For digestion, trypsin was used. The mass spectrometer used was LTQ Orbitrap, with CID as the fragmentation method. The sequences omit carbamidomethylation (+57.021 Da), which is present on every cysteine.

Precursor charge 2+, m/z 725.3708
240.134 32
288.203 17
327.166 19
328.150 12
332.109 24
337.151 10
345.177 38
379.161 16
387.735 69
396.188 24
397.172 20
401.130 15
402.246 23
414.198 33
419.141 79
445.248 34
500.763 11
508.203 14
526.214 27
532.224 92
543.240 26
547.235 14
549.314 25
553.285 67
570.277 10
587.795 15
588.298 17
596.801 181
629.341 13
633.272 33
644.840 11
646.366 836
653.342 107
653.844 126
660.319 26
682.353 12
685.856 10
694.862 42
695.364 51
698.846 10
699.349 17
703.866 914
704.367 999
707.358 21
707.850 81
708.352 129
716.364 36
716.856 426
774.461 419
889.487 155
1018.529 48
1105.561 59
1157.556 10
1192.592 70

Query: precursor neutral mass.
Taking the proton mass 1.00728 off the m/z and then multiplying by 2 gives 1448.727 Da.

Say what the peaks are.
y5 (646.366); parent-NH3²⁺ (716.856); y6 (774.461); y10²⁺ (596.801); y7 (889.487); y11²⁺ isotope (653.844); y11²⁺ (653.342); internal-SSED (419.141); y10 (1192.592); y6²⁺ (387.735); y9²⁺ (553.285); y9 (1105.561); y8 (1018.529); b3 (345.177); parent-H2O²⁺ (716.364); y7²⁺ (445.248); b4-H2O (414.198); b2-H2O (240.134); b5-H2O (543.240); y4 (549.314); internal-SED (332.109); y3 (402.246); b3-H2O (327.166); y10-H2O²⁺ isotope (588.298); y2 (288.203); y10-H2O²⁺ (587.795); y5-NH3 (629.341); y8-H2O²⁺ (500.763)

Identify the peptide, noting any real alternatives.
[Carbamyl]-TISSEDKPFNLR
Assignment confidence: 90%

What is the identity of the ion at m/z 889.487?
The annotation at m/z 889.487 is y7, which stands for the last 7 residues (DKPFNLR), charge 1+.

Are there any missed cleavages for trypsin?
No site was missed.